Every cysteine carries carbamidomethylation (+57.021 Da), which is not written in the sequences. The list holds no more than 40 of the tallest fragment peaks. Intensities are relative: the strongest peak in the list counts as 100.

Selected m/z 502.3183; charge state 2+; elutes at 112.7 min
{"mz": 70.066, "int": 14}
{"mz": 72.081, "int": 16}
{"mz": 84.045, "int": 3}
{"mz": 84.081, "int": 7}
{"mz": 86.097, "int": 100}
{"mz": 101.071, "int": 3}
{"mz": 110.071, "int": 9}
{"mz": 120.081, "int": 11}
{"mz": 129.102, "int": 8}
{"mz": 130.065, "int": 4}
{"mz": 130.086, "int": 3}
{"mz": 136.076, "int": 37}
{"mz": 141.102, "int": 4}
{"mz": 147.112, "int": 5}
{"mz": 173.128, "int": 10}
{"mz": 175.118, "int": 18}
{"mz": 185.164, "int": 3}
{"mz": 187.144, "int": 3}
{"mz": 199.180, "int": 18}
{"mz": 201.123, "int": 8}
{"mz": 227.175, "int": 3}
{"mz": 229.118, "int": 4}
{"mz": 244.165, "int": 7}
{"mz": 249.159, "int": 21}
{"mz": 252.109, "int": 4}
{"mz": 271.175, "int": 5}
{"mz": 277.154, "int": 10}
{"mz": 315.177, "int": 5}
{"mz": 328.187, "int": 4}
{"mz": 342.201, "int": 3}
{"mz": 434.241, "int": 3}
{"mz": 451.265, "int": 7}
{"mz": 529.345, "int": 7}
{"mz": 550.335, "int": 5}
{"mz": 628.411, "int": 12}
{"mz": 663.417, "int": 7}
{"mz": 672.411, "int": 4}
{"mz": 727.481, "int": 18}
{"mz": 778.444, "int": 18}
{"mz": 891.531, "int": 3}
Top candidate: YLVVLQLR (99%)
Mods: none
Formula: C48H82N12O11
Calculated monoisotopic mass: 1002.6226 Da
Error: -0.6 ppm
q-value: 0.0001
Protein: Putative 4.1 G protein (A0A3Q0KDW0)
Organism: Schistosoma mansoni
Observed mass: 1002.622 Da
Order not shown by the fragments: Y1-L2, L5-L7
Marked peaks: y1 (175.12); y4 (529.35); y5 (628.41); y6 (727.48); b2 (277.15); y2-NH3 (271.18); a2 (249.16); imm. V (72.08); imm. Q-NH3 (84.05); imm. L/I (86.10); imm. Q (101.07); imm. Y (136.08)
Probably co-isolated: IIDIVYLR, 2+, precursor 502.81. Ions: b2 (227.18); b3 (342.20); y3 (451.27); y4 (550.34); y5 (663.42); y6 (778.44); y7 (891.53)

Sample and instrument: Species of origin: Schistosoma mansoni. Sample details: material: male head; time: adult, 45 days after mouse infection; sex: male. The sample was digested using trypsin.